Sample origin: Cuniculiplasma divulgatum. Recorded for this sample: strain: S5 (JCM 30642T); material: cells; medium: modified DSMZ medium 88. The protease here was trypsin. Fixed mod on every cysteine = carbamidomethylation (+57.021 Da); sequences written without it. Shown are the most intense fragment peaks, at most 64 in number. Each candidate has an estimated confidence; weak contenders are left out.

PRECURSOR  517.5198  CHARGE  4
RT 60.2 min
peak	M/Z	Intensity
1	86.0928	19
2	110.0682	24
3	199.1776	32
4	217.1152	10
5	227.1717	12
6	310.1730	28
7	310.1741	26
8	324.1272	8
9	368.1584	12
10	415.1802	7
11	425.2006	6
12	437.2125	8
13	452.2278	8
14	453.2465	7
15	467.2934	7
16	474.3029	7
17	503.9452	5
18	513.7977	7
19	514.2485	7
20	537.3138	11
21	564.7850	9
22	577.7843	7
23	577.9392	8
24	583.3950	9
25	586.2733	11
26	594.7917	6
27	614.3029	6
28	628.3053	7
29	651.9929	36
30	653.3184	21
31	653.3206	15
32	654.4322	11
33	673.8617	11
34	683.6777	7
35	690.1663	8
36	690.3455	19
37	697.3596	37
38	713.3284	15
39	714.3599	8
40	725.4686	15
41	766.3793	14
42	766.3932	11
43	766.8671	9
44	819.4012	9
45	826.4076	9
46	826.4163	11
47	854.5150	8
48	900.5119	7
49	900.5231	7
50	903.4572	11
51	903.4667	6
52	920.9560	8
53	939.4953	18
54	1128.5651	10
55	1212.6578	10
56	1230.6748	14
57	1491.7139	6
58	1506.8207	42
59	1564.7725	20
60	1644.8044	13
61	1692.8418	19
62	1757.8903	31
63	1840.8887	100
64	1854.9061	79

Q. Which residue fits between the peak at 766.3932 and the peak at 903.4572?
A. Here the gap is 137.0640, a match for histidine (H) with its residue mass of 137.0589.

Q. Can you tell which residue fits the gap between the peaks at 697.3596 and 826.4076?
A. The gap equals 129.0480 and corresponds to glutamate (E), which has a residue mass of 129.0426.

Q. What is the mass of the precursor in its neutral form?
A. Take the m/z, subtract 1.00728, multiply what remains by 4, and you get 2066.050 Da.

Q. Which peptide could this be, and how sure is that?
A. LLFEHGEIPQHIIDDYK (confidence 0.99)

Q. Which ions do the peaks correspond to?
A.
mz,ion
199.1776,a2
227.1717,b2
310.1741,y2
324.1272,int(EHG)
425.2006,y3
437.2125,int(HGEI)
452.2278,y7 2+
564.7850,y9 2+
614.3029,y15 3+
651.9929,y16 3+
653.3184,y5
697.3596,b6
714.3599,y12 2+
766.3932,y6
826.4076,b7
903.4572,y7
920.9560,y15 2+
939.4953,b8
1128.5651,y9
1564.7725,y13
1757.8903,b15
1840.8887,y15

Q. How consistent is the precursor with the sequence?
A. m/z (calc) = 517.5191; error = +1.4 ppm.

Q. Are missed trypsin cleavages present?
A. Count: 0.

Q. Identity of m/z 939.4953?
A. m/z 939.4953, ion b8, the first 8 residues (LLFEHGEI), charge 1+.